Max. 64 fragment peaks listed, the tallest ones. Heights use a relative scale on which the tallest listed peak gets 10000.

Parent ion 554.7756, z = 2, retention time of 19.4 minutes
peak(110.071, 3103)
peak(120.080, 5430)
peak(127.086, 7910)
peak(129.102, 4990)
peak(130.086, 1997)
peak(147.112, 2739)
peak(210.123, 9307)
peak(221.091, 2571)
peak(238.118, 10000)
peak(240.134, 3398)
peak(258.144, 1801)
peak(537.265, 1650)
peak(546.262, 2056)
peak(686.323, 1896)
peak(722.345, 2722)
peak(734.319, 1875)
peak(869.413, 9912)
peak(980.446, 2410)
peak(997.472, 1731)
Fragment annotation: y(1) +K 147.112, y(4) +NFE 537.265, y(6) +NA 722.345, y(7) +F 869.413, y(8) +Q(-nh3) 980.446, b(2) +KQ(-nh3) 240.134, b(6) 686.323, y(1)-18 129.102, y(1)-17 130.086, y(2)-18 258.144, precursor-17(2+) 546.262, immonium F 120.080
Top candidate: KQ(-nh3)FNANFEK, 0.75; or something unlisted, 0.25

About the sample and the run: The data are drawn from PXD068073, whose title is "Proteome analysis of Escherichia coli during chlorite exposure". The analysed material came from Escherichia coli. Proteins were subjected to digestion with trypsin. Instrument of acquisition: Orbitrap Astral.